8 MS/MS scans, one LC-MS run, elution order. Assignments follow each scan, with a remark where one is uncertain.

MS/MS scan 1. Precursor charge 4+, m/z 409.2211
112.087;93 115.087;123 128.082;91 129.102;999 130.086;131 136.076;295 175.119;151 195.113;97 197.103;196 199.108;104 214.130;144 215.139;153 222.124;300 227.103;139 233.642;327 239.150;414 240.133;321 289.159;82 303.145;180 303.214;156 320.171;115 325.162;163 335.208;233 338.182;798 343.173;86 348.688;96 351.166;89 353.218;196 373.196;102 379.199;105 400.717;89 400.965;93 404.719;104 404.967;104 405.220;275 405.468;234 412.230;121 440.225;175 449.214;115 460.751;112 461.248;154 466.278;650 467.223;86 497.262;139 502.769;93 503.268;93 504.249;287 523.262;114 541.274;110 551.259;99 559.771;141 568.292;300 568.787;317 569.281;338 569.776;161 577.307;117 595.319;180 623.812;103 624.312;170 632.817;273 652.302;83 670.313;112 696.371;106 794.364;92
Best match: QKLEGRPETEYRK, 0.99
PTMs: none; Measured neutral mass: 1632.855 Da
Peak annotations:
112.087;93 [imm R-NH3] 115.087;123 [unassigned] 128.082;91 [unassigned] 129.102;999 [y(1)-H2O] 130.086;131 [y(1)-NH3] 136.076;295 [imm Y] 175.119;151 [unassigned] 195.113;97 [unassigned] 197.103;196 [unassigned] 199.108;104 [unassigned] 214.130;144 [unassigned] 215.139;153 [unassigned] 222.124;300 [unassigned] 227.103;139 [unassigned] 233.642;327 [y(3)^2] 239.150;414 [b(2)-H2O] 240.133;321 [b(2)-NH3] 289.159;82 [y(4)-H2O^2] 303.145;180 [unassigned] 303.214;156 [y(2)] 320.171;115 [unassigned] 325.162;163 [int EGR-H2O] 335.208;233 [unassigned] 338.182;798 [unassigned] 343.173;86 [int EGR] 348.688;96 [y(5)^2] 351.166;89 [unassigned] 353.218;196 [b(3)-NH3] 373.196;102 [unassigned] 379.199;105 [y(9)^3] 400.717;89 [unassigned] 400.965;93 [unassigned] 404.719;104 [p-H2O^4] 404.967;104 [p-NH3^4] 405.220;275 [unassigned] 405.468;234 [unassigned] 412.230;121 [unassigned] 440.225;175 [int EGRP] 449.214;115 [int EYR] 460.751;112 [b(8)-H2O^2] 461.248;154 [b(8)-NH3^2] 466.278;650 [y(3)] 467.223;86 [unassigned] 497.262;139 [unassigned] 502.769;93 [unassigned] 503.268;93 [unassigned] 504.249;287 [unassigned] 523.262;114 [unassigned] 541.274;110 [unassigned] 551.259;99 [unassigned] 559.771;141 [unassigned] 568.292;300 [y(9)^2] 568.787;317 [unassigned] 569.281;338 [unassigned] 569.776;161 [unassigned] 577.307;117 [y(4)-H2O] 595.319;180 [y(4)] 623.812;103 [y(10)-H2O^2] 624.312;170 [y(10)-NH3^2] 632.817;273 [y(10)^2] 652.302;83 [unassigned] 670.313;112 [unassigned] 696.371;106 [y(5)] 794.364;92 [unassigned]

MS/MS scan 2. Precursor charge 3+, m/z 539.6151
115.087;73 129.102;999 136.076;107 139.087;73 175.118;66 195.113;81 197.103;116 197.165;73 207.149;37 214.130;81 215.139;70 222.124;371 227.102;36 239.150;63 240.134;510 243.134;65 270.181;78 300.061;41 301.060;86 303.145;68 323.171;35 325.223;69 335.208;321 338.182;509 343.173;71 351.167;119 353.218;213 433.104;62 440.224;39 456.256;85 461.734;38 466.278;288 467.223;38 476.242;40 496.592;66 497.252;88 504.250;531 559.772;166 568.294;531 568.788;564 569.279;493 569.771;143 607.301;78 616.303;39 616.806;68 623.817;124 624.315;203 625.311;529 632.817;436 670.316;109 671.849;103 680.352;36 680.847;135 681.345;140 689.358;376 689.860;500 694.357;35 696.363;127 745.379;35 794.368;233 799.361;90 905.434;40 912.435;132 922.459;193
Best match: [Gln->pyro-Glu]-QKLEGRPETEYRK, 0.99
PTMs: cyclisation to pyroglutamate on the N-terminus; Measured neutral mass: 1615.823 Da
Peak annotations:
115.087;73 [unassigned] 129.102;999 [y(1)-H2O] 136.076;107 [imm Y] 139.087;73 [unassigned] 175.118;66 [unassigned] 195.113;81 [unassigned] 197.103;116 [unassigned] 197.165;73 [unassigned] 207.149;37 [unassigned] 214.130;81 [unassigned] 215.139;70 [unassigned] 222.124;371 [b(2)-H2O] 227.102;36 [unassigned] 239.150;63 [unassigned] 240.134;510 [b(2)] 243.134;65 [unassigned] 270.181;78 [unassigned] 300.061;41 [unassigned] 301.060;86 [unassigned] 303.145;68 [unassigned] 323.171;35 [unassigned] 325.223;69 [a(3)] 335.208;321 [b(3)-H2O] 338.182;509 [unassigned] 343.173;71 [int EGR] 351.167;119 [unassigned] 353.218;213 [b(3)] 433.104;62 [unassigned] 440.224;39 [int EGRP] 456.256;85 [int LEGR] 461.734;38 [y(7)^2] 466.278;288 [y(3)] 467.223;38 [unassigned] 476.242;40 [unassigned] 496.592;66 [unassigned] 497.252;88 [unassigned] 504.250;531 [unassigned] 559.772;166 [unassigned] 568.294;531 [y(9)^2] 568.788;564 [unassigned] 569.279;493 [unassigned] 569.771;143 [unassigned] 607.301;78 [unassigned] 616.303;39 [unassigned] 616.806;68 [unassigned] 623.817;124 [y(10)-H2O^2] 624.315;203 [unassigned] 625.311;529 [unassigned] 632.817;436 [y(10)^2] 670.316;109 [unassigned] 671.849;103 [unassigned] 680.352;36 [y(11)-H2O^2] 680.847;135 [y(11)-NH3^2] 681.345;140 [y(11)-NH3^2+i] 689.358;376 [y(11)^2] 689.860;500 [y(11)^2+i] 694.357;35 [unassigned] 696.363;127 [y(5)] 745.379;35 [unassigned] 794.368;233 [unassigned] 799.361;90 [unassigned] 905.434;40 [y(7)-NH3] 912.435;132 [unassigned] 922.459;193 [y(7)]

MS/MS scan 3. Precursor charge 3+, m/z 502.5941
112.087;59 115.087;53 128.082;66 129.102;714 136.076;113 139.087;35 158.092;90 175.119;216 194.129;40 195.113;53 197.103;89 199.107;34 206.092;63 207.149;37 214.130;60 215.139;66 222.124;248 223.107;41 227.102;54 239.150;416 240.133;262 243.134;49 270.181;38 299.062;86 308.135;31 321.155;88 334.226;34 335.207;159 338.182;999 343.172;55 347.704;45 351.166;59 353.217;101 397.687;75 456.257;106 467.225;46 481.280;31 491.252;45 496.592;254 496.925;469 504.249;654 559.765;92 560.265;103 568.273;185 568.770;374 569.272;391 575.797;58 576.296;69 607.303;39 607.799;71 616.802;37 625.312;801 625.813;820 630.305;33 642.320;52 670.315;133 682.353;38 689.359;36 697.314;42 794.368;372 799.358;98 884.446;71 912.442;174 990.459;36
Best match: QKLEGRPETEYR, 0.99
PTMs: none; Measured neutral mass: 1504.760 Da
Peak annotations:
112.087;59 [imm R-NH3] 115.087;53 [unassigned] 128.082;66 [unassigned] 129.102;714 [unassigned] 136.076;113 [imm Y] 139.087;35 [unassigned] 158.092;90 [y(1)-NH3] 175.119;216 [y(1)] 194.129;40 [unassigned] 195.113;53 [unassigned] 197.103;89 [unassigned] 199.107;34 [int PE-CO] 206.092;63 [unassigned] 207.149;37 [unassigned] 214.130;60 [int GR] 215.139;66 [int LE-CO] 222.124;248 [unassigned] 223.107;41 [unassigned] 227.102;54 [int PE] 239.150;416 [b(2)-H2O] 240.133;262 [b(2)-NH3] 243.134;49 [int LE] 270.181;38 [unassigned] 299.062;86 [unassigned] 308.135;31 [unassigned] 321.155;88 [y(2)-NH3] 334.226;34 [unassigned] 335.207;159 [unassigned] 338.182;999 [y(2)] 343.172;55 [int EGR] 347.704;45 [b(6)-H2O^2] 351.166;59 [unassigned] 353.217;101 [b(3)-NH3] 397.687;75 [y(6)^2] 456.257;106 [int LEGR] 467.225;46 [y(3)] 481.280;31 [b(4)-H2O] 491.252;45 [unassigned] 496.592;254 [p-H2O^3] 496.925;469 [unassigned] 504.249;654 [y(8)^2] 559.765;92 [y(9)-H2O^2] 560.265;103 [y(9)-H2O^2+i] 568.273;185 [y(4)] 568.770;374 [y(9)^2] 569.272;391 [y(9)^2+i] 575.797;58 [b(10)-H2O^2] 576.296;69 [b(10)-H2O^2+i] 607.303;39 [unassigned] 607.799;71 [unassigned] 616.802;37 [y(10)-NH3^2] 625.312;801 [y(10)^2] 625.813;820 [y(10)^2+i] 630.305;33 [unassigned] 642.320;52 [unassigned] 670.315;133 [unassigned] 682.353;38 [unassigned] 689.359;36 [y(11)^2] 697.314;42 [y(5)] 794.368;372 [y(6)] 799.358;98 [unassigned] 884.446;71 [unassigned] 912.442;174 [unassigned] 990.459;36 [y(8)-NH3]

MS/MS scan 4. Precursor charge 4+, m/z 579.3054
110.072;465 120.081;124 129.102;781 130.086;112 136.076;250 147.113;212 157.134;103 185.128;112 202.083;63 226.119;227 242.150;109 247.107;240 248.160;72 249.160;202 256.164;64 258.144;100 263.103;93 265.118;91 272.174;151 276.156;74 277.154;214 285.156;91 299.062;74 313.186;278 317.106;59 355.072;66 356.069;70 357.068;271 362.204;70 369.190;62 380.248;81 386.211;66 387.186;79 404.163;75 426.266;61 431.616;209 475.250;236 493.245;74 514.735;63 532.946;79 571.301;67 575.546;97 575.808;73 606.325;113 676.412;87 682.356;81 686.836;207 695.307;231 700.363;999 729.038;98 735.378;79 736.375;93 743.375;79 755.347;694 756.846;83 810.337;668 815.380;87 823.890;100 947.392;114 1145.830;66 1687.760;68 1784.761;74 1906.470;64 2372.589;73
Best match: KLALQLHPDRNPDDPQAQEK with an M+1 precursor, 0.90
PTMs: none; Measured neutral mass: 2313.192 Da (M+1 peak)
Peak annotations:
110.072;465 [imm H] 120.081;124 [unassigned] 129.102;781 [y(1)-H2O] 130.086;112 [y(1)-NH3] 136.076;250 [unassigned] 147.113;212 [y(1)] 157.134;103 [unassigned] 185.128;112 [unassigned] 202.083;63 [unassigned] 226.119;227 [unassigned] 242.150;109 [unassigned] 247.107;240 [unassigned] 248.160;72 [unassigned] 249.160;202 [unassigned] 256.164;64 [unassigned] 258.144;100 [y(2)-H2O] 263.103;93 [unassigned] 265.118;91 [unassigned] 272.174;151 [unassigned] 276.156;74 [y(2)] 277.154;214 [unassigned] 285.156;91 [unassigned] 299.062;74 [unassigned] 313.186;278 [int ALQ] 317.106;59 [unassigned] 355.072;66 [unassigned] 356.069;70 [unassigned] 357.068;271 [unassigned] 362.204;70 [unassigned] 369.190;62 [int PDR] 380.248;81 [unassigned] 386.211;66 [unassigned] 387.186;79 [y(3)-NH3] 404.163;75 [unassigned] 426.266;61 [unassigned] 431.616;209 [unassigned] 475.250;236 [y(4)] 493.245;74 [unassigned] 514.735;63 [unassigned] 532.946;79 [unassigned] 571.301;67 [unassigned] 575.546;97 [unassigned] 575.808;73 [unassigned] 606.325;113 [unassigned] 676.412;87 [unassigned] 682.356;81 [y(6)-H2O] 686.836;207 [unassigned] 695.307;231 [int PDRNPD] 700.363;999 [y(6)] 729.038;98 [y(19)^3] 735.378;79 [unassigned] 736.375;93 [unassigned] 743.375;79 [unassigned] 755.347;694 [y(13)^2] 756.846;83 [unassigned] 810.337;668 [unassigned] 815.380;87 [y(7)] 823.890;100 [y(14)^2] 947.392;114 [unassigned] 1145.830;66 [unassigned] 1687.760;68 [unassigned] 1784.761;74 [unassigned] 1906.470;64 [unassigned] 2372.589;73 [unassigned]

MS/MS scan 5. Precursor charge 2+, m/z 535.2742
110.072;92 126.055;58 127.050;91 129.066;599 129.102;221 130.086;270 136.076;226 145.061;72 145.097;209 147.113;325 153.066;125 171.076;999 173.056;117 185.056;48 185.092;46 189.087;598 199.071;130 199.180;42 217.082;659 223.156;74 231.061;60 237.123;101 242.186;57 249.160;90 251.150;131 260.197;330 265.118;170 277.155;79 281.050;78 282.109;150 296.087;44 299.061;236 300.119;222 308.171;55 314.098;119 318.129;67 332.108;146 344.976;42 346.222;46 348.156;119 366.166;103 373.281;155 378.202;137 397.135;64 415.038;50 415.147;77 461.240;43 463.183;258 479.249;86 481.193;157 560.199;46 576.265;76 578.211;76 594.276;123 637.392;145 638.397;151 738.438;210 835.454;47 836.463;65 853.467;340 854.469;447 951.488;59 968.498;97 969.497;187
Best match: TDN[Deamidated]TTYIIK, 0.99
PTMs: deamidation on N3; Measured neutral mass: 1068.534 Da
Peak annotations:
110.072;92 [unassigned] 126.055;58 [unassigned] 127.050;91 [unassigned] 129.066;599 [unassigned] 129.102;221 [y(1)-H2O] 130.086;270 [y(1)-NH3] 136.076;226 [imm Y] 145.061;72 [unassigned] 145.097;209 [unassigned] 147.113;325 [y(1)] 153.066;125 [unassigned] 171.076;999 [unassigned] 173.056;117 [unassigned] 185.056;48 [unassigned] 185.092;46 [unassigned] 189.087;598 [a(2)] 199.071;130 [b(2)-H2O] 199.180;42 [unassigned] 217.082;659 [b(2)] 223.156;74 [unassigned] 231.061;60 [unassigned] 237.123;101 [unassigned] 242.186;57 [y(2)-H2O] 249.160;90 [unassigned] 251.150;131 [unassigned] 260.197;330 [y(2)] 265.118;170 [unassigned] 277.155;79 [unassigned] 281.050;78 [unassigned] 282.109;150 [unassigned] 296.087;44 [unassigned] 299.061;236 [unassigned] 300.119;222 [int N[Deamidated]TT-H2O] 308.171;55 [unassigned] 314.098;119 [b(3)-H2O] 318.129;67 [int N[Deamidated]TT] 332.108;146 [b(3)] 344.976;42 [unassigned] 346.222;46 [unassigned] 348.156;119 [int TTY-H2O] 366.166;103 [int TTY] 373.281;155 [y(3)] 378.202;137 [int TYI] 397.135;64 [unassigned] 415.038;50 [unassigned] 415.147;77 [b(4)-H2O] 461.240;43 [unassigned] 463.183;258 [unassigned] 479.249;86 [int TTYI] 481.193;157 [int N[Deamidated]TTY] 560.199;46 [unassigned] 576.265;76 [unassigned] 578.211;76 [unassigned] 594.276;123 [unassigned] 637.392;145 [y(5)] 638.397;151 [unassigned] 738.438;210 [y(6)] 835.454;47 [y(7)-H2O] 836.463;65 [unassigned] 853.467;340 [y(7)] 854.469;447 [unassigned] 951.488;59 [unassigned] 968.498;97 [y(8)] 969.497;187 [unassigned]

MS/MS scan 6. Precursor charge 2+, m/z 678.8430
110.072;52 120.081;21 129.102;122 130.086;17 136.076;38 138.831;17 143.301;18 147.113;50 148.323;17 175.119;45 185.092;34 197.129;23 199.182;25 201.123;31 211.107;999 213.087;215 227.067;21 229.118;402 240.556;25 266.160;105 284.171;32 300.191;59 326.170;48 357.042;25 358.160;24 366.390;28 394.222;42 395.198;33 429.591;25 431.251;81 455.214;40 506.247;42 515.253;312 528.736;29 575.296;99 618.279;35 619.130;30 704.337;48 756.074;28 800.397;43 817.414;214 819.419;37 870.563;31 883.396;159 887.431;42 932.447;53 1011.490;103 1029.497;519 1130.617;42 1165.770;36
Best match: [Acetyl]-SVVPDLEYQHK, 0.99
PTMs: acetylation on the N-terminus; Measured neutral mass: 1355.671 Da
Peak annotations:
110.072;52 [imm H] 120.081;21 [unassigned] 129.102;122 [y(1)-H2O] 130.086;17 [y(1)-NH3] 136.076;38 [imm Y] 138.831;17 [unassigned] 143.301;18 [unassigned] 147.113;50 [y(1)] 148.323;17 [unassigned] 175.119;45 [unassigned] 185.092;34 [int PD-CO] 197.129;23 [int VP] 199.182;25 [unassigned] 201.123;31 [a(2)] 211.107;999 [b(2)-H2O] 213.087;215 [int PD] 227.067;21 [unassigned] 229.118;402 [b(2)] 240.556;25 [unassigned] 266.160;105 [y(2)-H2O] 284.171;32 [y(2)] 300.191;59 [a(3)] 326.170;48 [int PDL] 357.042;25 [unassigned] 358.160;24 [int DLE] 366.390;28 [unassigned] 394.222;42 [y(3)-H2O] 395.198;33 [y(3)-NH3] 429.591;25 [unassigned] 431.251;81 [unassigned] 455.214;40 [int PDLE] 506.247;42 [y(8)-H2O^2] 515.253;312 [y(8)^2] 528.736;29 [unassigned] 575.296;99 [y(4)] 618.279;35 [int PDLEY] 619.130;30 [unassigned] 704.337;48 [y(5)] 756.074;28 [unassigned] 800.397;43 [y(6)-NH3] 817.414;214 [y(6)] 819.419;37 [unassigned] 870.563;31 [unassigned] 883.396;159 [unassigned] 887.431;42 [unassigned] 932.447;53 [y(7)] 1011.490;103 [y(8)-H2O] 1029.497;519 [y(8)] 1130.617;42 [unassigned] 1165.770;36 [unassigned]

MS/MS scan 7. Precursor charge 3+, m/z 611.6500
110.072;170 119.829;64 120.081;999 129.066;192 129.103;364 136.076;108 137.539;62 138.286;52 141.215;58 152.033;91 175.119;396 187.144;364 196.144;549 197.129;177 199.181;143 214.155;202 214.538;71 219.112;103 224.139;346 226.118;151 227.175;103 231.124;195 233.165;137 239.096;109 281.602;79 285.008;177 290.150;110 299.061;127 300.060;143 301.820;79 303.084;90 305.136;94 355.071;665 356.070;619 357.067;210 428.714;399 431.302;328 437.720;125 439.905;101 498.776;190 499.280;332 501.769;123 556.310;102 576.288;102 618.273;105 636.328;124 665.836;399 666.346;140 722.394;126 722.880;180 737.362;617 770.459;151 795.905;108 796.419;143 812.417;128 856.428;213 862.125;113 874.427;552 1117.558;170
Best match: QIFLGGVDKHTQFWR with an M+1 precursor, 0.75 / Q[Deamidated]IFLGGVDKHTQFWR, 0.15
Measured neutral mass: 1831.928 Da (M+1 peak)
Peak annotations for the first candidate:
110.072;170 [imm H] 119.829;64 [unassigned] 120.081;999 [imm F] 129.066;192 [unassigned] 129.103;364 [unassigned] 136.076;108 [unassigned] 137.539;62 [unassigned] 138.286;52 [unassigned] 141.215;58 [unassigned] 152.033;91 [unassigned] 175.119;396 [y(1)] 187.144;364 [unassigned] 196.144;549 [unassigned] 197.129;177 [unassigned] 199.181;143 [unassigned] 214.155;202 [a(2)] 214.538;71 [unassigned] 219.112;103 [unassigned] 224.139;346 [b(2)-H2O] 226.118;151 [unassigned] 227.175;103 [unassigned] 231.124;195 [unassigned] 233.165;137 [unassigned] 239.096;109 [unassigned] 281.602;79 [unassigned] 285.008;177 [unassigned] 290.150;110 [unassigned] 299.061;127 [unassigned] 300.060;143 [unassigned] 301.820;79 [unassigned] 303.084;90 [unassigned] 305.136;94 [unassigned] 355.071;665 [unassigned] 356.070;619 [unassigned] 357.067;210 [unassigned] 428.714;399 [y(6)-H2O^2] 431.302;328 [unassigned] 437.720;125 [y(6)^2] 439.905;101 [unassigned] 498.776;190 [unassigned] 499.280;332 [unassigned] 501.769;123 [y(7)^2] 556.310;102 [unassigned] 576.288;102 [unassigned] 618.273;105 [unassigned] 636.328;124 [y(4)] 665.836;399 [y(11)^2] 666.346;140 [unassigned] 722.394;126 [unassigned] 722.880;180 [unassigned] 737.362;617 [y(5)] 770.459;151 [unassigned] 795.905;108 [y(13)^2] 796.419;143 [unassigned] 812.417;128 [b(8)-H2O] 856.428;213 [y(6)-H2O] 862.125;113 [unassigned] 874.427;552 [y(6)] 1117.558;170 [y(8)]

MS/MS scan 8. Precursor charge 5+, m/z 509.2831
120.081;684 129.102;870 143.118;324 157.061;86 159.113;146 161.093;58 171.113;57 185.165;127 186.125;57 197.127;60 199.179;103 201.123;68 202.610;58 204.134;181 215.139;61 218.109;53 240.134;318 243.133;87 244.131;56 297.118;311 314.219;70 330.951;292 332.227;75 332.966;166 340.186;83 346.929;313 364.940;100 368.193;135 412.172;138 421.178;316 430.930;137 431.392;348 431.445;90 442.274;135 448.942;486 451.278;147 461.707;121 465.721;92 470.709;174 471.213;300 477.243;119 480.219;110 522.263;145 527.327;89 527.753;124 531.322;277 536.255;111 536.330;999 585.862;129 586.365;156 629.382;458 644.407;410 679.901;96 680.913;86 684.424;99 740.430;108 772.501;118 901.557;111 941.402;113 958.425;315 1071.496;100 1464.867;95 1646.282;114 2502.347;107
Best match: QDETHFTVIITSVGLEKLAQKGK, 0.99
PTMs: none; Measured neutral mass: 2541.379 Da
Peak annotations:
120.081;684 [imm F] 129.102;870 [y(1)-H2O] 143.118;324 [int GL-CO] 157.061;86 [unassigned] 159.113;146 [unassigned] 161.093;58 [unassigned] 171.113;57 [int GL] 185.165;127 [unassigned] 186.125;57 [y(2)-H2O] 197.127;60 [int IT-H2O] 199.179;103 [unassigned] 201.123;68 [int TV] 202.610;58 [unassigned] 204.134;181 [y(2)] 215.139;61 [int IT] 218.109;53 [unassigned] 240.134;318 [unassigned] 243.133;87 [int LE] 244.131;56 [unassigned] 297.118;311 [b(5)-H2O^2] 314.219;70 [y(3)-H2O] 330.951;292 [unassigned] 332.227;75 [y(3)] 332.966;166 [unassigned] 340.186;83 [unassigned] 346.929;313 [unassigned] 364.940;100 [unassigned] 368.193;135 [unassigned] 412.172;138 [unassigned] 421.178;316 [b(7)-H2O^2] 430.930;137 [unassigned] 431.392;348 [unassigned] 431.445;90 [unassigned] 442.274;135 [y(8)-H2O^2] 448.942;486 [unassigned] 451.278;147 [y(8)^2] 461.707;121 [unassigned] 465.721;92 [unassigned] 470.709;174 [b(8)-H2O^2] 471.213;300 [b(8)-NH3^2] 477.243;119 [unassigned] 480.219;110 [unassigned] 522.263;145 [unassigned] 527.327;89 [y(10)-H2O^2] 527.753;124 [b(9)-NH3^2] 531.322;277 [y(5)] 536.255;111 [b(9)^2] 536.330;999 [y(10)^2] 585.862;129 [y(11)^2] 586.365;156 [y(11)^2+i] 629.382;458 [y(12)^2] 644.407;410 [y(6)] 679.901;96 [y(13)^2] 680.913;86 [unassigned] 684.424;99 [unassigned] 740.430;108 [unassigned] 772.501;118 [y(7)] 901.557;111 [y(8)] 941.402;113 [b(8)-NH3] 958.425;315 [b(8)] 1071.496;100 [b(9)] 1464.867;95 [unassigned] 1646.282;114 [unassigned] 2502.347;107 [unassigned]

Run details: The sample is from Homo sapiens. The protein sample was treated with trypsin for digestion. Frag. method: HCD.